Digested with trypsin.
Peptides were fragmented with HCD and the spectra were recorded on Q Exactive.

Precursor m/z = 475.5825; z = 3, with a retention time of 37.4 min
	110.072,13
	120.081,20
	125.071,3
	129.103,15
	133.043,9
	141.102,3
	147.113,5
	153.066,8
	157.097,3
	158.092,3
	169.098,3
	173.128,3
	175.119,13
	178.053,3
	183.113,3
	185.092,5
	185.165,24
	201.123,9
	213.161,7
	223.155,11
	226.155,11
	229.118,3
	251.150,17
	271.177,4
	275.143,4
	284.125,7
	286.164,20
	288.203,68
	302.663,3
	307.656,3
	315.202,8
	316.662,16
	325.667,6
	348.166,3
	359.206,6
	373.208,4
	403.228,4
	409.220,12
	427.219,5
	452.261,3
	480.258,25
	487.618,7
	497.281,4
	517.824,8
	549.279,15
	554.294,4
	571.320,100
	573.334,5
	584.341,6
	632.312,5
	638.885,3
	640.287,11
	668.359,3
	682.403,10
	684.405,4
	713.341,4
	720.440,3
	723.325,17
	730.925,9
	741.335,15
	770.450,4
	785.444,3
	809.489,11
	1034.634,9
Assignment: HITGAC[Carbamidomethyl]TLPADLR
How sure: 0.99
Molecular formula: C60H101N19O19S
Calculated monoisotopic mass: 1423.7242 Da
Explained intensity: 59%
Bonds covered: 9 of 12
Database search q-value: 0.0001
Precursor neutral mass: 1423.726 Da
Peaks accounted for: 110.072 H immonium, 133.043 C(cam) immonium, 141.102 int(PA-CO), 158.092 y1-NH3, 169.098 int(PA), 175.119 y1, 201.123 int(DL-CO), 223.155 a2, 229.118 int(DL), 251.150 b2, 271.177 y2-NH3, 284.125 int(PAD), 286.164 y5^2, 288.203 y2, 403.228 y3, 409.220 b4, 452.261 a5, 480.258 b5, 554.294 y5-NH3, 571.320 y5, 640.287 b6, 684.405 y6, 713.341 a7, 723.325 b7-H2O, 741.335 b7, 785.444 y7
Likely co-fragmented peptide: LVLDPSLEPKPKPATPAK/4 at m/z 476.03, with 147.113 y1, 213.161 b2, 315.202 y3, 584.341 y6, 809.489 y8, 1034.634 y10